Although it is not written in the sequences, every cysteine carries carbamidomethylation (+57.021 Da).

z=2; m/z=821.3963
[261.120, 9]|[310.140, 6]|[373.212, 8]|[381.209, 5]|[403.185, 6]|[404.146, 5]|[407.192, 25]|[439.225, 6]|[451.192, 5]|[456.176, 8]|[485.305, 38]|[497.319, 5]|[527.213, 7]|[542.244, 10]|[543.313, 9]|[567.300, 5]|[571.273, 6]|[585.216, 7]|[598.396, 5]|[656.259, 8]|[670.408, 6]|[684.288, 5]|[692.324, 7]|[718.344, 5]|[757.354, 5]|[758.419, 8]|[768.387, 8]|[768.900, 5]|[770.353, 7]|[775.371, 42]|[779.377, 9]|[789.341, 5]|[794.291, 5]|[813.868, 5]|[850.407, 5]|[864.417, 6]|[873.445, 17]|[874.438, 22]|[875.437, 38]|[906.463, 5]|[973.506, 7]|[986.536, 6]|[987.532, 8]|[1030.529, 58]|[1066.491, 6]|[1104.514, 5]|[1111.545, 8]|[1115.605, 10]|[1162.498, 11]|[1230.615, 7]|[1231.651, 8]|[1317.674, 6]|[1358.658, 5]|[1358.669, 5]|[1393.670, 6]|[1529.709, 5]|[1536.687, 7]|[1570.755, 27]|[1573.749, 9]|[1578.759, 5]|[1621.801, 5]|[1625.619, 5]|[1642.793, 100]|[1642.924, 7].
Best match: APDQDEIDCLPGLAK (0.99)
Modified residues: only the fixed ones
Formula: C69H112N18O26S
Calculated mass: 1640.7716 Da
Mass error: +3.9 ppm
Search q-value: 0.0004
From protein: Lysosomal protective protein (Ctsa, P16675)
Location: 24-38
Stretches of unproven order: P2-D3, P11-K15
Peaks accounted for:
[261.120, 9] "unassigned"|[310.140, 6] "unassigned"|[373.212, 8] "unassigned"|[381.209, 5] "unassigned"|[403.185, 6] "unassigned"|[404.146, 5] "unassigned"|[407.192, 25] "unassigned"|[439.225, 6] "unassigned"|[451.192, 5] "unassigned"|[456.176, 8] "unassigned"|[485.305, 38] "y5"|[497.319, 5] "unassigned"|[527.213, 7] "b5"|[542.244, 10] "unassigned"|[543.313, 9] "unassigned"|[567.300, 5] "unassigned"|[571.273, 6] "unassigned"|[585.216, 7] "unassigned"|[598.396, 5] "y6"|[656.259, 8] "b6"|[670.408, 6] "unassigned"|[684.288, 5] "unassigned"|[692.324, 7] "unassigned"|[718.344, 5] "unassigned"|[757.354, 5] "unassigned"|[758.419, 8] "y7"|[768.387, 8] "unassigned"|[768.900, 5] "unassigned"|[770.353, 7] "unassigned"|[775.371, 42] "unassigned"|[779.377, 9] "unassigned"|[789.341, 5] "unassigned"|[794.291, 5] "unassigned"|[813.868, 5] "unassigned"|[850.407, 5] "unassigned"|[864.417, 6] "unassigned"|[873.445, 17] "y8"|[874.438, 22] "unassigned"|[875.437, 38] "unassigned"|[906.463, 5] "unassigned"|[973.506, 7] "unassigned"|[986.536, 6] "y9"|[987.532, 8] "unassigned"|[1030.529, 58] "unassigned"|[1066.491, 6] "unassigned"|[1104.514, 5] "unassigned"|[1111.545, 8] "unassigned"|[1115.605, 10] "unassigned"|[1162.498, 11] "unassigned"|[1230.615, 7] "y11"|[1231.651, 8] "unassigned"|[1317.674, 6] "unassigned"|[1358.658, 5] "y12"|[1358.669, 5] "unassigned"|[1393.670, 6] "unassigned"|[1529.709, 5] "unassigned"|[1536.687, 7] "unassigned"|[1570.755, 27] "y14"|[1573.749, 9] "unassigned"|[1578.759, 5] "unassigned"|[1621.801, 5] "unassigned"|[1625.619, 5] "unassigned"|[1642.793, 100] "unassigned"|[1642.924, 7] "unassigned".

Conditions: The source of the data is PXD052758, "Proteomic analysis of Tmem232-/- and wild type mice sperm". Taxon: Mus musculus. Recorded for this sample: material: sperm from caudal epididymis; time: 8 weeks old; multiplexed genotypes: Tmem232 knockout and wild type. The protease here was trypsin. Mass spectrometer used: timsTOF Pro. Fragments with a clear isotope pattern were recalculated as singly charged ions.